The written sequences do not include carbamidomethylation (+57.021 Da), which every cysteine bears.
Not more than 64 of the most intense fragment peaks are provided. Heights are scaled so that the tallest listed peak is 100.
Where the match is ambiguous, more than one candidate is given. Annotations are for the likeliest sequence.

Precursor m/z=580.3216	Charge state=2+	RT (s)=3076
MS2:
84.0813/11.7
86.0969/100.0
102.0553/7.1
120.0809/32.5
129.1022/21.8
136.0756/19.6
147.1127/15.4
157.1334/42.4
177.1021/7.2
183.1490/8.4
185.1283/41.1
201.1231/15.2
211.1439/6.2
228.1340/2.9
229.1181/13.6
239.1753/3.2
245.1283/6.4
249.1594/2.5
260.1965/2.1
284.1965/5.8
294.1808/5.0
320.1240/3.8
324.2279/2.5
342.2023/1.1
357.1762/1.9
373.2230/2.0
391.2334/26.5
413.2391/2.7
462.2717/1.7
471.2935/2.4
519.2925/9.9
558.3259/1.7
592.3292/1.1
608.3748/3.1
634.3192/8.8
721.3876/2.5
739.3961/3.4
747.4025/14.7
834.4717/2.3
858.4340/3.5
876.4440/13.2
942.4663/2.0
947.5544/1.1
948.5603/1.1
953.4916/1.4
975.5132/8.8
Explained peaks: y1+ (147.1127); y2+ (294.1808); y3+ (391.2334); y4+ (462.2717); y5+ (519.2925); y6+ (634.3192); y7+ (747.4025); y8+ (876.4440); y9+ (975.5132); b2+ (185.1283); b3+ (284.1965); b4+ (413.2391); y1-H2O+ (129.1022); y3-H2O+ (373.2230); y8-H2O+ (858.4340); a2+ (157.1334); int. VE-CO (201.1231); int. VE (229.1181); int. PF (245.1283); int. LVE (342.2023); int. LDGA (357.1762); imm. K-NH3 (84.0813); imm. L/I (86.0969); imm. E (102.0553); imm. F (120.0809)
Matches: {"ALVELDGAPFK": "99%"}
Modified residues: none
Monoisotopic mass: 1158.6285 Da
Precursor neutral mass: 1158.629 Da
Residues the ladder does not order: A1-L2

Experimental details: For digestion, trypsin was used. MS used: Q Exactive HF.